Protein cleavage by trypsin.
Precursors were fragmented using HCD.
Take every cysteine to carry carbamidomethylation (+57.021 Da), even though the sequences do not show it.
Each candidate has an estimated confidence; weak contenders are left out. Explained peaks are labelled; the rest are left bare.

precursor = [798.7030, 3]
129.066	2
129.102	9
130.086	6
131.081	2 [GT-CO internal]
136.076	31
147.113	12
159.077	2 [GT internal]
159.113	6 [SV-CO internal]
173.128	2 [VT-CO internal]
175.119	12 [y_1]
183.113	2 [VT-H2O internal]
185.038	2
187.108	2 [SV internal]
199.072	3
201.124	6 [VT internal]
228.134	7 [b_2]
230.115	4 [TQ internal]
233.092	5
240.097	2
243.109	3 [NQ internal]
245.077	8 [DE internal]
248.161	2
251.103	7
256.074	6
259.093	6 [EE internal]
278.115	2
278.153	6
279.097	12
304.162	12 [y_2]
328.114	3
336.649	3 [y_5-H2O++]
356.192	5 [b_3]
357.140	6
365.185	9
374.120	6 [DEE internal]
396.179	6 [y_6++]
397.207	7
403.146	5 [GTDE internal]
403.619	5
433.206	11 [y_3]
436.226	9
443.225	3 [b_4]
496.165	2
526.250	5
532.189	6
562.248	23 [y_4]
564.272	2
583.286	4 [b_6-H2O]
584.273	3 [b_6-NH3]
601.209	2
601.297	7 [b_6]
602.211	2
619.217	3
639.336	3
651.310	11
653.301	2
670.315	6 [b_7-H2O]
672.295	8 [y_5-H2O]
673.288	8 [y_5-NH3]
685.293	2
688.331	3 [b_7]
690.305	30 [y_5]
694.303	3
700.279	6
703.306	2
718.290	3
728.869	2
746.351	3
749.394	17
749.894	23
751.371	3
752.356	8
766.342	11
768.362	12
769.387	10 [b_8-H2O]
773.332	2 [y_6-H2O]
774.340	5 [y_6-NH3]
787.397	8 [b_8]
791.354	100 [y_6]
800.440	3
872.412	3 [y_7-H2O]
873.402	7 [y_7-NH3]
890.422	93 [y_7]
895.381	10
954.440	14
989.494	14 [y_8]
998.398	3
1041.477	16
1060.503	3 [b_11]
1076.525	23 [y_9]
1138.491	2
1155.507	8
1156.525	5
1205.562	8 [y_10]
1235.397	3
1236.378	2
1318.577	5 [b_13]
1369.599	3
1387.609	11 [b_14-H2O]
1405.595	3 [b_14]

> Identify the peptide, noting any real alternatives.
  LNQSGTSVGTDEESVVTQEEER, very high, 99%

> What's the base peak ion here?
The ion observed at m/z 791.354 is y_6. It represents the last 6 residues (TQEEER), charge 1+.

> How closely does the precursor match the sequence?
Against the calculated m/z of 798.7016, the error is +1.7 ppm.

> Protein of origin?
RANBP2-like and GRIP domain-containing protein 5/6 (RGPD5, Q99666), residues 1308 to 1329 (shared; other genes: 1).